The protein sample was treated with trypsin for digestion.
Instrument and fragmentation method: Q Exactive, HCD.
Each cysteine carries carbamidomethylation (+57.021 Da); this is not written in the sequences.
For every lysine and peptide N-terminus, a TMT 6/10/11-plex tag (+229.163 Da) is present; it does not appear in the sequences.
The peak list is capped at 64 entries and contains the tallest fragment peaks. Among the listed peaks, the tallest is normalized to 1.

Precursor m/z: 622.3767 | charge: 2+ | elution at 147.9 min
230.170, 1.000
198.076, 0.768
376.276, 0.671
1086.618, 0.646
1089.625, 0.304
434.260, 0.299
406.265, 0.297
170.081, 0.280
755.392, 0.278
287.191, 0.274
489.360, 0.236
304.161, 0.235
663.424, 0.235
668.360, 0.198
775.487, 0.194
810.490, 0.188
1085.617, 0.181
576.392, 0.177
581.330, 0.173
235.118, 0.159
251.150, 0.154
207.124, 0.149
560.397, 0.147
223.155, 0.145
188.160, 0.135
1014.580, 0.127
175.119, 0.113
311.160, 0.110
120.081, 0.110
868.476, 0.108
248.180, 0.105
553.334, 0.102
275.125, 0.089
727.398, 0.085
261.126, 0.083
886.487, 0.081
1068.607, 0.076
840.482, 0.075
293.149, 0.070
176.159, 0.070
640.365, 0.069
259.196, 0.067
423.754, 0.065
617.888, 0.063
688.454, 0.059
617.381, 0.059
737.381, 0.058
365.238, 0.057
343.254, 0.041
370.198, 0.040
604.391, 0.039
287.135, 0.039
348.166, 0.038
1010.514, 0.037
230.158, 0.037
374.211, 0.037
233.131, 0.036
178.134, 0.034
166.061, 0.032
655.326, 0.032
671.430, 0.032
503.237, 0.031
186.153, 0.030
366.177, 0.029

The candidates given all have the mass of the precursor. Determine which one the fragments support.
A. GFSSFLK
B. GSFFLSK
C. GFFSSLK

C; GFFSSLK. Totals of matched b and y ions: 7 for A, 5 for B and 11 for C.

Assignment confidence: 99%
Identified fragments:
376.276	y1
489.360	y2
576.392	y3
663.424	y4
810.490	y5
287.191	b1
434.260	b2
581.330	b3
668.360	b4
755.392	b5
868.476	b6
737.381	b5-H2O
259.196	a1
406.265	a2
553.334	a3
640.365	a4
727.398	a5
840.482	a6
120.081	immonium F
230.170	cleaved tag